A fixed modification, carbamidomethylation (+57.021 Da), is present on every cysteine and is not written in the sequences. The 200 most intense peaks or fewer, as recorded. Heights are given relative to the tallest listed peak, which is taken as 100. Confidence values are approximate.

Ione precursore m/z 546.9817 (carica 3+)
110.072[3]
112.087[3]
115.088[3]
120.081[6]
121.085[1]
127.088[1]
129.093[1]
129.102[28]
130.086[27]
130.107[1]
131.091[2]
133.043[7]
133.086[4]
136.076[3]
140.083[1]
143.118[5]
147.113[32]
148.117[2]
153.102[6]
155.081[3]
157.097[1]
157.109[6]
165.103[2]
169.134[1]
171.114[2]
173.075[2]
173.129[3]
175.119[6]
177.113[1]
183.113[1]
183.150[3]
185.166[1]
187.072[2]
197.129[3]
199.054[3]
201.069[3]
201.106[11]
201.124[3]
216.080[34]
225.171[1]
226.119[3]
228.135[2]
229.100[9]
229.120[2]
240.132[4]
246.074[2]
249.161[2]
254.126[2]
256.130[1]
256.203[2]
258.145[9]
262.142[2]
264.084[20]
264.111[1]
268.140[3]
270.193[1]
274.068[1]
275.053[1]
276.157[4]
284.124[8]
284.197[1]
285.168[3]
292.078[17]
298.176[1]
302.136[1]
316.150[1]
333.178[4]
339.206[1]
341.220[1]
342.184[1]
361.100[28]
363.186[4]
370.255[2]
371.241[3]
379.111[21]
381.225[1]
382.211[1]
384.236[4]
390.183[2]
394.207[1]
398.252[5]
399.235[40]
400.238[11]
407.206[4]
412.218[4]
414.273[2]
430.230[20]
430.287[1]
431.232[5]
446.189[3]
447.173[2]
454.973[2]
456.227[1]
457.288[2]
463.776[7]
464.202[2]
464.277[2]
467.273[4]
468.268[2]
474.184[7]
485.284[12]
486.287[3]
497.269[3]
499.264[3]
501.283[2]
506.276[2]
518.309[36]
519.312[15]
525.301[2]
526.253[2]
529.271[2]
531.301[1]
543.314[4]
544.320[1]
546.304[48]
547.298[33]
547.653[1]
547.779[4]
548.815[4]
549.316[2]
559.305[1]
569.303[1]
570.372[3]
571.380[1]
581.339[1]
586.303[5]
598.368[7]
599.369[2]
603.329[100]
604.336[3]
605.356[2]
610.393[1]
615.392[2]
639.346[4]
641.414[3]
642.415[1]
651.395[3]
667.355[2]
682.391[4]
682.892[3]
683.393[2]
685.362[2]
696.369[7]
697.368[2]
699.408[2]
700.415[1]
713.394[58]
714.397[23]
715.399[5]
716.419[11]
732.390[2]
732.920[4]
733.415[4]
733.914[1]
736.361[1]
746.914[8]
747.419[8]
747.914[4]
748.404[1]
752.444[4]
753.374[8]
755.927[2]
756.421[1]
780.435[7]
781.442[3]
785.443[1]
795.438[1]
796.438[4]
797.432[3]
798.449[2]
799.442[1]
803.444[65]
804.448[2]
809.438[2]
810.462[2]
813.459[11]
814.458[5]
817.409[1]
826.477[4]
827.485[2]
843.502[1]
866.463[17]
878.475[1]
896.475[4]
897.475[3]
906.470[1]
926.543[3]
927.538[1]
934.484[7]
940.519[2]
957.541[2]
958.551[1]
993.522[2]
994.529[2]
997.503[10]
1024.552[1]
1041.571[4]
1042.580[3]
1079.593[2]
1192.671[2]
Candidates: {"RQLSLDINRLPGEK": 0.99}
Modified residues: none | Error: +1.2 ppm | Bonds covered: 12 of 13 | Neutral mass: 1637.923 Da | Stretches of unproven order: R1-Q2
Marked peaks:
* 147.113 = y1
* 276.157 = y2
* 333.178 = y3
* 430.230 = y4
* 543.314 = y5
* 813.459 = y7
* 926.543 = y8
* 463.776 = y8 2+
* 1041.571 = y9
* 285.168 = b2
* 398.252 = b3
* 485.284 = b4
* 598.368 = b5
* 713.394 = b6
* 826.477 = b7
* 940.519 = b8
* 548.815 = b9 2+
* 605.356 = b10 2+
* 682.391 = b12 2+
* 746.914 = b13 2+
* 129.102 = y1-H2O
* 130.086 = y1-NH3
* 258.145 = y2-H2O
* 316.150 = y3-NH3
* 412.218 = y4-H2O
* 525.301 = y5-H2O
* 796.438 = y7-NH3
* 1024.552 = y9-NH3
* 732.920 = y13-H2O 2+
* 268.140 = b2-NH3
* 381.225 = b3-NH3
* 467.273 = b4-H2O
* 581.339 = b5-NH3
* 696.369 = b6-NH3
* 1079.593 = b9-NH3
* 1192.671 = b10-NH3
* 370.255 = a3
* 457.288 = a4
* 570.372 = a5
* 284.124 = internal-PGE
* 384.236 = internal-INR
* 499.264 = internal-DINR
* 112.087 = imm. R-NH3
* 130.107 = y1-H2O isotope
* 131.091 = y1-NH3 isotope
* 148.117 = y1 isotope
* 431.232 = y4 isotope
* 464.277 = y8 2+ isotope
* 486.287 = b4 isotope
* 544.320 = y5 isotope
* 549.316 = b9 2+ isotope
* 571.380 = a5 isotope
* 599.369 = b5 isotope
* 682.892 = b12 2+ isotope
* 683.393 = b12 2+ 2nd isotope
* 697.368 = b6-NH3 isotope
* 714.397 = b6 isotope
* 715.399 = b6 2nd isotope
* 733.415 = y13-H2O 2+ isotope
* 733.914 = y13-H2O 2+ 2nd isotope
* 747.419 = b13 2+ isotope
* 747.914 = b13 2+ 2nd isotope
* 814.458 = y7 isotope
* 827.485 = b7 isotope
* 1042.580 = y9 isotope

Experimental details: The sample was prepared from Homo sapiens. Conditions of this sample: strain: HEK293T; material: cells; method: Q Exactive, data-dependent MS/MS. enzyme=trypsin. Ion dissociation was performed by HCD.